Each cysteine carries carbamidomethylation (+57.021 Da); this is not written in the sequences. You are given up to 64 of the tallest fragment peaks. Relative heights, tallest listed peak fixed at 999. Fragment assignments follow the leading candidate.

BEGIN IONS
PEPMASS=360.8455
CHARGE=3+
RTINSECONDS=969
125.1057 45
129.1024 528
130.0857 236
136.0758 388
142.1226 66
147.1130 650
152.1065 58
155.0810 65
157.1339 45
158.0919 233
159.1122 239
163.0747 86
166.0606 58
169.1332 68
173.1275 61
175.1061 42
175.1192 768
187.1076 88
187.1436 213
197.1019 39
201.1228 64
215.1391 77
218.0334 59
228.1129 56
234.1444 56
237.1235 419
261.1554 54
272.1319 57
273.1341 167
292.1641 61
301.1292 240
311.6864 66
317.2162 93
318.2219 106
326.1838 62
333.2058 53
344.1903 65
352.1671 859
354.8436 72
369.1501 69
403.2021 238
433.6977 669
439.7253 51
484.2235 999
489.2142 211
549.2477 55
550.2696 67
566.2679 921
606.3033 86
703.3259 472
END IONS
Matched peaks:
175.12	y1
403.20	y3
566.27	y4
703.33	y5
352.17	y5²⁺
433.70	y6²⁺
484.22	y7²⁺
215.14	b2
158.09	y1-NH3
272.13	y2-NH3
549.25	y4-NH3
187.14	a2
354.84	p-H2O³⁺
273.13	YH-CO internal
301.13	YH internal
136.08	Y immonium
Candidate sequences:
- LTYHYNNR 99%
PTMs: none
Elemental formula: C48H69N15O14
Intensity explained: 61%
Bond coverage: 6 of 7
Protein match: Uncharacterized protein (DDB_G0272502, Q8T268)
Position in protein: 939-946
Protein's organism: Dictyostelium discoideum

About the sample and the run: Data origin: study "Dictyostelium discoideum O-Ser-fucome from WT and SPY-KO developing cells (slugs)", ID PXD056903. Origin (species): Dictyostelium discoideum. Conditions of this sample: strain: AX3; genotype: wild type; treatment: immunoprecipitation with anti-O-Ser-fucose antibody; extract: anti-FOS immunoprecipitate. The proteins had been digested by trypsin. Acquisition: HCD on Q Exactive Plus.